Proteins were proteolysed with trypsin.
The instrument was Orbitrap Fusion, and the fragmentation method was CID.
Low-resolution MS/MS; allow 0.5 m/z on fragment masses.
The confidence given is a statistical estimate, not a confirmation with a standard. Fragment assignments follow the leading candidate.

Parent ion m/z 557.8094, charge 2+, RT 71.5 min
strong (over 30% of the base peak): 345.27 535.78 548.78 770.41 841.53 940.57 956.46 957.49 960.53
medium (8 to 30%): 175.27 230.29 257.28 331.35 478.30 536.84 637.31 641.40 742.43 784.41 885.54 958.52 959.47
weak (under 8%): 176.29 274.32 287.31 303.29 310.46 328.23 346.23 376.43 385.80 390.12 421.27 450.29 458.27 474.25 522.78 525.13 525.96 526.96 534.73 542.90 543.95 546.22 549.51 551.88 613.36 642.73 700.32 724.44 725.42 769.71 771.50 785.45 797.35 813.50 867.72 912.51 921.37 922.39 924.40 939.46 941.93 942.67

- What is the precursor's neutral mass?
  By the relation M = (m/z − 1.00728) × 2, M is 1113.604 Da.

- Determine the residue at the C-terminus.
  Residue: arginine (R).

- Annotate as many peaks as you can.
  y1 at 175.27, y2 at 274.32, y3 at 345.27, y4 at 474.25, y5 at 637.31, y6 at 784.41, b1 at 331.35, b2 at 478.30, b3 at 641.40, b4 at 770.41, b5 at 841.53, b6 at 940.57, y2-NH3 at 257.28, y3-NH3 at 328.23, a1 at 303.29, a2 at 450.29, a3 at 613.36, a4 at 742.43, a5 at 813.50, a6 at 912.51, p-H2O^2+ at 548.78, b4 iso1 at 771.50, y6 iso1 at 785.45

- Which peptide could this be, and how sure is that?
  [TMT6plex]-TFYEAVR (almost certain)

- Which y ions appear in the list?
  y1, y2, y3, y4, y5 and y6.

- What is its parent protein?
  G domain-containing protein (PAPYR_1202, A0ABQ8UT84), residues 129 to 135.

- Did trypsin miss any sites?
  Count: 0.